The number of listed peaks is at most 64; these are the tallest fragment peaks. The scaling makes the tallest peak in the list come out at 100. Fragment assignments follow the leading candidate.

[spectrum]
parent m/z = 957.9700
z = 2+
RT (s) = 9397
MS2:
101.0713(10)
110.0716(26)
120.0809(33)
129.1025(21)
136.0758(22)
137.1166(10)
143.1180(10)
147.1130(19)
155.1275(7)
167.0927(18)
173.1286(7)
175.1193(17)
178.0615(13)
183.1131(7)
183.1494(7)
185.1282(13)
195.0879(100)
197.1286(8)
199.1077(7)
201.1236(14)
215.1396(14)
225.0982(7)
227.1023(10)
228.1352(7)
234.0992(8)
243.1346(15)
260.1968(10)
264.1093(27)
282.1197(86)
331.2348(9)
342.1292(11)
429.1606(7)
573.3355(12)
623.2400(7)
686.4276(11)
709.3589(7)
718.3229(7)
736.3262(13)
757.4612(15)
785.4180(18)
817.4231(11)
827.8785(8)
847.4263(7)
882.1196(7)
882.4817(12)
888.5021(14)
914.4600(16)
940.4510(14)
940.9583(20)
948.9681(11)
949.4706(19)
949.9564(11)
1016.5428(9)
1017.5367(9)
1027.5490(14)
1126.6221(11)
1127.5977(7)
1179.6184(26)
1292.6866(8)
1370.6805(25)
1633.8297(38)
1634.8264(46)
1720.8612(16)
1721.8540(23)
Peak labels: [(147.1130, "y1 +K"), (260.1968, "y2 +L"), (331.2348, "y3 +A"), (573.3355, "y5 +NQ"), (686.4276, "y6 +L"), (757.4612, "y7 +A"), (888.5021, "y8 +M"), (1179.6184, "y10 +YQ"), (1633.8297, "y14"), (817.4231, "y14^2"), (1720.8612, "y15 +S"), (195.0879, "b2 +GH"), (282.1197, "b3 +S"), (623.2400, "b6 +PED"), (736.3262, "b7 +I"), (129.1025, "y1-18"), (264.1093, "b3-18"), (718.3229, "b7-18"), (167.0927, "a2"), (948.9681, "precursor-18^2"), (949.4706, "precursor-17^2"), (185.1282, "internal AL"), (199.1077, "internal PE-28"), (225.0982, "internal HS"), (227.1023, "internal PE"), (228.1352, "internal LN"), (342.1292, "internal PED"), (429.1606, "internal SPED"), (101.0713, "imm Q"), (110.0716, "imm H"), (136.0758, "imm Y"), (1634.8264, "y14 isotope"), (1721.8540, "y15 isotope")]
Shortlist:
  GHSPEDIYQMALNQALK [0.99]
Theoretical neutral mass: 1913.9305 Da
Precursor error: -2.7 ppm
Bonds covered: 11 of 16
Protein: L-amino-acid oxidase (IL4I1, Q96RQ9)
Protein positions: 176-192
Protein's organism: Homo sapiens
Order not fixed by the main ion series: G1-H2, P4-D6, Y8-Q9, N13-Q14

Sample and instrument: The biological material was derived from Homo sapiens. Recorded for this sample: material: formalin-fixed paraffin-embedded tumor tissue; clinical group: diffuse large B-cell lymphoma; mixed: patient tumor and super-SILAC cell line standard; extract: tryptic peptides, strong anion exchange fractionation. Enzyme: trypsin. Fragmentation: HCD.